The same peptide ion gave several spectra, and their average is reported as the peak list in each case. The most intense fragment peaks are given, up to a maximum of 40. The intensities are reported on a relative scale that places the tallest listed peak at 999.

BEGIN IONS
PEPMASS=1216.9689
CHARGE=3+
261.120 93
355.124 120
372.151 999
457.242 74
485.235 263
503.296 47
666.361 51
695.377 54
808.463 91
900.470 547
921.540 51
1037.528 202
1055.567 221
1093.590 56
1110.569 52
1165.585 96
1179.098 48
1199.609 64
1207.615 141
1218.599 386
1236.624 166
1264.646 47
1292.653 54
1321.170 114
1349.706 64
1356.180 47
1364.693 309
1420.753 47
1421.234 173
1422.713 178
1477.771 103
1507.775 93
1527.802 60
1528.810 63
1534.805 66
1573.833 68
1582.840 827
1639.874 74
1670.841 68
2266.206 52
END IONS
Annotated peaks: 503.296 -> y4, 666.361 -> y5, 900.470 -> y7, 1037.528 -> y8, 1165.585 -> y9, 1236.624 -> y10, 1349.706 -> y11, 1420.753 -> y12, 1507.775 -> y13, 1670.841 -> y14, 1110.569 -> y19²⁺, 1179.098 -> y20²⁺, 1207.615 -> y21²⁺, 1292.653 -> y23²⁺, 1321.170 -> y24²⁺, 1364.693 -> y25²⁺, 1421.234 -> y26²⁺, 1477.771 -> y27²⁺, 1582.840 -> y29²⁺, 372.151 -> b3, 485.235 -> b4, 695.377 -> b6, 808.463 -> b7, 921.540 -> b8, 1573.833 -> b29²⁺, 1218.599 -> y10-H2O, 1356.180 -> y25-NH3²⁺, 355.124 -> b3-NH3, 457.242 -> a4
Best candidate: DQQIPLLISGGIGHSTTFLYSAIAQHPHYNTIR, 99%
Mods: none; Elemental formula: C165H254N46O48; Protein's organism: Escherichia coli

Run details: The sample under study is from Escherichia coli. MS/MS fragmentation: HCD.